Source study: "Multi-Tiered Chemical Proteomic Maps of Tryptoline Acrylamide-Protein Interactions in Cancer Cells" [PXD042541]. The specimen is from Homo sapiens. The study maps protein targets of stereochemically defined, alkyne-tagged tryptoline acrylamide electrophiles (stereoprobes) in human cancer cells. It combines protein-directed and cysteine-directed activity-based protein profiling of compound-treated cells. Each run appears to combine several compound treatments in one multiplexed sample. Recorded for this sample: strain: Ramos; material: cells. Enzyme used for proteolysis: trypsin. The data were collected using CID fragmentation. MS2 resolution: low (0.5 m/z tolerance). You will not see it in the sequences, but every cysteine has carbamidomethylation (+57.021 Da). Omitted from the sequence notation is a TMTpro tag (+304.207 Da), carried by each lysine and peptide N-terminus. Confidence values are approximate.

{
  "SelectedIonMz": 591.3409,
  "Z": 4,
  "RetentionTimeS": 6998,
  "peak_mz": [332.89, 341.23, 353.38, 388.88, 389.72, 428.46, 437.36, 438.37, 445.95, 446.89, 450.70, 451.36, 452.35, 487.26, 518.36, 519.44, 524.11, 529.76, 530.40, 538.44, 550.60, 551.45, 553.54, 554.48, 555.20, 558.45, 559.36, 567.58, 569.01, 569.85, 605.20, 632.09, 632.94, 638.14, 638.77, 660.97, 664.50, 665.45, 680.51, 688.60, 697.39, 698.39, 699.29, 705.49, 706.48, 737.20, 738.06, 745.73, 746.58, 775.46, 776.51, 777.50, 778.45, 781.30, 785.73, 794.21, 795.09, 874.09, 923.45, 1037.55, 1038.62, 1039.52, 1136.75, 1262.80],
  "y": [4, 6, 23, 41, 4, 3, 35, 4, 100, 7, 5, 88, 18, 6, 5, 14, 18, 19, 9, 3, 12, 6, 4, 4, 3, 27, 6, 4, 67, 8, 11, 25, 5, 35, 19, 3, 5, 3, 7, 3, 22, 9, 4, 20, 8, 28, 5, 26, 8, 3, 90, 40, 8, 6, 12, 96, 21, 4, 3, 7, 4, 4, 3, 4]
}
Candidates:
* GPVFAPPYEPLPENVK (confidence 99%)
Modified residues: only the fixed ones; Precursor mass error: +4.9 ppm; Bonds covered: 11 of 15; Protein's organism: Homo sapiens; Order not fixed by the main ion series: G1-V3, P7-Y8, N14-V15
Fragment annotation:
451.36: y1 +K
664.50: y3 +NV
332.89: y3^2
445.95: y5^2 +PE
745.73: y10^2
794.21: y11^2 +P
558.45: b3 +GPV
705.49: b4 +F
353.38: b4^2
776.51: b5 +A
388.88: b5^2
437.36: b6^2 +P
567.58: b8^2 +PY
1262.80: b9 +E
632.09: b9^2
680.51: b10^2 +P
737.20: b11^2 +L
785.73: b12^2 +P
775.46: y4-18
530.40: a3
452.35: y1 13C
559.36: b3 13C
665.45: y3 13C
706.48: b4 13C
777.50: b5 13C